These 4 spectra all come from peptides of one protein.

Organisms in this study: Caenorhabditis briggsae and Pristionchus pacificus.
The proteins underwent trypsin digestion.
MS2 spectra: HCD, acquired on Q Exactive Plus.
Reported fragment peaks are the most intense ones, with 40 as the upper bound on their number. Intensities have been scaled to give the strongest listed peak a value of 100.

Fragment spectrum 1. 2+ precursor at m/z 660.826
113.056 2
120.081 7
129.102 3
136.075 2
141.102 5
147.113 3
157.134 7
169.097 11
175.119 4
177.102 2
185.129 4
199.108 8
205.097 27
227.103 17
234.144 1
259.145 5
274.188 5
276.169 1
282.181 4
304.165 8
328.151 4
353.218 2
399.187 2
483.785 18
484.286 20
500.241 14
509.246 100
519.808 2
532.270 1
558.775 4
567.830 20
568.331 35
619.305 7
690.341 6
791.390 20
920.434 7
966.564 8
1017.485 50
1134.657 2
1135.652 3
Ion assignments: 120.081 F immonium, 175.119 y1, 177.102 a2, 199.108 int(PE-CO), 205.097 b2, 227.103 int(PE), 274.188 y2, 276.169 a3, 304.165 b3, 328.151 int(PET), 399.187 int(PETA), 500.241 y9-H2O 2+, 509.246 y9 2+, 532.270 y4, 558.775 y10 2+, 619.305 y5, 690.341 y6, 791.390 y7, 920.434 y8, 1017.485 y9
Proposed peptide: FGVPETASEEVR [0.99]

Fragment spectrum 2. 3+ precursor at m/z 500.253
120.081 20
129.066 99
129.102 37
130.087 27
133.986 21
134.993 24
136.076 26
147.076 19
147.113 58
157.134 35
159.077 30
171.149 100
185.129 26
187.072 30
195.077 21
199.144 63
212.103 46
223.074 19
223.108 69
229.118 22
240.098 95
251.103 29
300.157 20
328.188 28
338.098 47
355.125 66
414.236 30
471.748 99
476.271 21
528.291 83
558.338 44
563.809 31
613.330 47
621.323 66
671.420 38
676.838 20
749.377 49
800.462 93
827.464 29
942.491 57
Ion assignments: 129.102 y1-H2O, 130.087 y1-NH3, 147.113 y1, 157.134 int(AL-CO), 159.077 int(DA-CO), 185.129 int(AL), 187.072 int(DA), 229.118 int(LD), 240.098 b2-H2O, 300.157 int(DAL), 355.125 b3-H2O, 414.236 y7 2+, 471.748 y8 2+, 476.271 y4, 528.291 y9 2+, 563.809 y10 2+, 613.330 y5, 621.323 y11 2+, 676.838 y12-NH3 2+, 827.464 y7, 942.491 y8
Proposed peptide: EQDALDTLHDTIK [0.99]

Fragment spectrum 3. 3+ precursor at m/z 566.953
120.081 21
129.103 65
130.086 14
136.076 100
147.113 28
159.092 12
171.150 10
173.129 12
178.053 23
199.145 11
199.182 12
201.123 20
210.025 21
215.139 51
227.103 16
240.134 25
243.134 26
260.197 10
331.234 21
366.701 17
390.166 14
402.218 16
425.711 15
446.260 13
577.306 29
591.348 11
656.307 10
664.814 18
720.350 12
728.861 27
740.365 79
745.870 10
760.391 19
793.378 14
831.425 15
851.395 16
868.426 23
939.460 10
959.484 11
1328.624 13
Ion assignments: 129.103 y1-H2O, 130.086 y1-NH3, 136.076 Y immonium, 147.113 y1, 215.139 a2, 227.103 int(PE), 243.134 b2, 260.197 y2, 331.234 y3, 390.166 int(PEY), 425.711 y7-H2O 2+, 446.260 y4, 577.306 y5, 656.307 y11-NH3 2+, 664.814 y11 2+, 720.350 y12-NH3 2+, 728.861 y12 2+, 740.365 y6, 760.391 b6, 793.378 y13 2+, 831.425 b7, 851.395 y7-NH3, 868.426 y7, 939.460 y8, 959.484 b8, 1328.624 y11
Proposed peptide: IEKPEYAQYMDAIK [0.99]

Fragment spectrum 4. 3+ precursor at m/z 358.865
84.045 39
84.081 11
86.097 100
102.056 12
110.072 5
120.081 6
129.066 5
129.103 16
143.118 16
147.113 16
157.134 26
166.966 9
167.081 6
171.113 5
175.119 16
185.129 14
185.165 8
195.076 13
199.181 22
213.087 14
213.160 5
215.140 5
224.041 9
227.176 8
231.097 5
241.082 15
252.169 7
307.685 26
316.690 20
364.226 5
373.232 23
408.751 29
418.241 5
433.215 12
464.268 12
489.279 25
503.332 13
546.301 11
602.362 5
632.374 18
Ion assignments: 84.045 E-H2O immonium, 84.081 K-NH3 immonium, 86.097 L/I immonium, 102.056 a1, 157.134 int(AL-CO), 175.119 y1, 185.129 int(AL), 231.097 a2, 241.082 b2-H2O, 252.169 y4 2+, 307.685 y5-H2O 2+, 316.690 y5 2+, 364.226 y6-H2O 2+, 373.232 y6 2+, 408.751 y7 2+, 464.268 y8-H2O 2+, 503.332 y4, 632.374 y5
Proposed peptide: EEALETVKR [0.99]

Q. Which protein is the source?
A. Eukaryotic translation initiation factor 3 subunit A (WBGene00278182, A0A8R1UWG4, Pristionchus pacificus).

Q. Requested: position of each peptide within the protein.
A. EQDALDTLHDTIK (25-37), FGVPETASEEVR (383-394), IEKPEYAQYMDAIK (420-433), EEALETVKR (551-559).

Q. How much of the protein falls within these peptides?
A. 4%, that is 48 of 1134 residues.